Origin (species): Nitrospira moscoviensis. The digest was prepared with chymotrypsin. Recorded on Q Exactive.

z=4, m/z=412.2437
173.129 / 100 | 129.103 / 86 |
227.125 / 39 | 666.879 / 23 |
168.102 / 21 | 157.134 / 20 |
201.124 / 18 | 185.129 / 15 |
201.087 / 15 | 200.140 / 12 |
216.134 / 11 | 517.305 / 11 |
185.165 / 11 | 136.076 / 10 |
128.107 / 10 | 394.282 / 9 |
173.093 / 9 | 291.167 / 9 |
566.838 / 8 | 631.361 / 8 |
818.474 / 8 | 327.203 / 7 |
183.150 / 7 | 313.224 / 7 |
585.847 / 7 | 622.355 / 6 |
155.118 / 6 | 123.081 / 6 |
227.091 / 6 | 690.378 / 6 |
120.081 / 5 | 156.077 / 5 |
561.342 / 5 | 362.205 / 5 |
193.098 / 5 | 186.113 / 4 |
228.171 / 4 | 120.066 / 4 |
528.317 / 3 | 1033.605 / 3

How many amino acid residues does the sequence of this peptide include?
Residue count: 16.

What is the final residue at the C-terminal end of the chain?
S = serine.

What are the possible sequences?
1) TVIAEVSKKEAKAKGS, probability 99%

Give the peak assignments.
173.093 y4-NH3^2
173.129 a2
201.124 b2
291.167 y3
362.205 y4
517.305 y10^2
561.342 y6
566.838 y11^2
622.355 y12-H2O^2
631.361 y12^2
666.879 y13^2
690.378 y7
818.474 y8
1033.605 y10